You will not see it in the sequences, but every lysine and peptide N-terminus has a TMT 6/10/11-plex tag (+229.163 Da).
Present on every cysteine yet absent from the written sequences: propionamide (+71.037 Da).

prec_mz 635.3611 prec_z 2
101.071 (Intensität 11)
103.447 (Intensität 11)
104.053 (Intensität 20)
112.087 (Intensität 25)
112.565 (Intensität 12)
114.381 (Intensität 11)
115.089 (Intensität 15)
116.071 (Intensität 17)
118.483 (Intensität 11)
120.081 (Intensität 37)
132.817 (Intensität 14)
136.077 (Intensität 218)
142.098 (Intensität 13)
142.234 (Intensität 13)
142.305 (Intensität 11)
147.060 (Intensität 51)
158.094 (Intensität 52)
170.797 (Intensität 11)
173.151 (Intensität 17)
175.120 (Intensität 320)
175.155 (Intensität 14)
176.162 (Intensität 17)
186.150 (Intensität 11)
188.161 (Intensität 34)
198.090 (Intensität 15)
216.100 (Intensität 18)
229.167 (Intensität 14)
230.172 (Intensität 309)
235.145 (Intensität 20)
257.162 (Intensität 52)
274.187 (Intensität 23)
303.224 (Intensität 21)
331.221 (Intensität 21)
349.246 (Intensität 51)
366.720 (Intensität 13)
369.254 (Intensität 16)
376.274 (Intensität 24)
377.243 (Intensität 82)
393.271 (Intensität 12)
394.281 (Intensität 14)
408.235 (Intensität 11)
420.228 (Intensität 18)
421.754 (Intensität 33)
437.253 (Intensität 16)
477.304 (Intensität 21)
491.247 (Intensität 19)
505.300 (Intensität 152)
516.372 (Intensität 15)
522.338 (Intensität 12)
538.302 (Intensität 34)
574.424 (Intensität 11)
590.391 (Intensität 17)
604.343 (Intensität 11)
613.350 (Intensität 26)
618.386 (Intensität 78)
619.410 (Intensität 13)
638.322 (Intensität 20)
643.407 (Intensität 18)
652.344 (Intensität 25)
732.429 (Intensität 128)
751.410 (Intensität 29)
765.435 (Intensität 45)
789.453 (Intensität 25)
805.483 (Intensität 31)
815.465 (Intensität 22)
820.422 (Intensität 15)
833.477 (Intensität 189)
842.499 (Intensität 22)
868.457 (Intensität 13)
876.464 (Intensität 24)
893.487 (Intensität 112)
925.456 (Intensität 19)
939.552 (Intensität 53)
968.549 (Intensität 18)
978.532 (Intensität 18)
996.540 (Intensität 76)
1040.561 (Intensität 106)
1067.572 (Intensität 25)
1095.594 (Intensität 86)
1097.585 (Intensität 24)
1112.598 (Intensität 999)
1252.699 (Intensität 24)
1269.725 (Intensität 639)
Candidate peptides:
  FQINTYVR, 99%
Formula: C56[13C]4H93N14[15N]O15; Calculated monoisotopic mass: 1268.7080 Da; Organism: Mus musculus; Residues whose order the peaks leave open: none
Fragment assignments: 101.071 is immonium Q, 112.087 is immonium R-NH3, 120.081 is immonium F, 136.077 is immonium Y, 158.094 is y1-NH3, 175.120 is y1, 230.172 is cleaved tag, 257.162 is y2-NH3, 274.187 is y2, 349.246 is a1, 377.243 is b1, 420.228 is y3-NH3, 437.253 is y3, 477.304 is a2, 505.300 is b2, 538.302 is y4, 590.391 is a3, 618.386 is b3, 652.344 is y5, 732.429 is b4, 765.435 is y6, 805.483 is a5, 815.465 is b5-H2O, 833.477 is b5, 876.464 is y7-NH3, 893.487 is y7, 968.549 is a6, 978.532 is b6-H2O, 996.540 is b6, 1269.725 is p

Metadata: The sample analysed here came from Mus musculus. Conditions of this sample: material: brain myelin; mixed conditions: wild type and FA2H knockout at 6, 13 and 17 months. The sample was digested using trypsin. The data come from LTQ Orbitrap Velos. The software merged each recognised isotope cluster into one peak at charge 1.